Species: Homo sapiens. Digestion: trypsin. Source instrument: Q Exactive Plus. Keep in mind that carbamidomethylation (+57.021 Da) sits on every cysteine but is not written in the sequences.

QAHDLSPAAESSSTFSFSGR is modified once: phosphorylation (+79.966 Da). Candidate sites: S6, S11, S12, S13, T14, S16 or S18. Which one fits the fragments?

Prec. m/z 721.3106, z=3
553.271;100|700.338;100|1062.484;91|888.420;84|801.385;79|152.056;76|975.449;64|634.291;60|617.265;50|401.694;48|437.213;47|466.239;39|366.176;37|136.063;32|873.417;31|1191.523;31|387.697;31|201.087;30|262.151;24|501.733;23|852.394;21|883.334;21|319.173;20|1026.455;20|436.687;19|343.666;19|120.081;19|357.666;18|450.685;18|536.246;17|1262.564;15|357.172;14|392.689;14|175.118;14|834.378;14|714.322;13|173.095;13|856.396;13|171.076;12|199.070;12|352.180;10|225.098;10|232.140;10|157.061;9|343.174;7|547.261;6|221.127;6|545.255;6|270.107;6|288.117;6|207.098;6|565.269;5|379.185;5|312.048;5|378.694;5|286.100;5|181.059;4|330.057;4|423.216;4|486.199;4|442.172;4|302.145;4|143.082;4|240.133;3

Answer: S6 (QAHDLS(+79.97)PAAESSSTFSFSGR). The evidence from b8²⁺ at 450.685, y10 at 1062.484 and y11 at 1191.523 fits S6 and not S11. Modification at S6 explains y9 at 975.449, y10 at 1062.484 and y11 at 1191.523; modification at S12 does not. The site that agrees with y8 at 888.420, y9 at 975.449 and y10 at 1062.484 is S6 and not S13.

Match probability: 0.99
Peak labels: 120.081: immonium F; 143.082: int(AA); 175.118: y1; 201.087: int(AE); 232.140: y2; 240.133: int(PAA); 270.107: int(AES-H2O); 288.117: int(AES); 302.145: y3-NH3; 319.173: y3; 366.176: b7-H3PO4²⁺; 392.689: y7-NH3²⁺; 401.694: b8-H3PO4²⁺; 437.213: b9-H3PO4²⁺; 442.172: b8-NH3²⁺; 450.685: b8²⁺; 466.239: y4; 486.199: b9²⁺; 501.733: b10-H3PO4²⁺; 536.246: y5-NH3; 545.255: b11-H3PO4²⁺; 547.261: b5-H2O; 553.271: y5; 565.269: b5; 634.291: b6-H3PO4; 700.338: y6; 801.385: y7; 873.417: b9-H3PO4; 883.334: b8-NH3; 888.420: y8; 975.449: y9; 1062.484: y10; 1191.523: y11; 1262.564: y12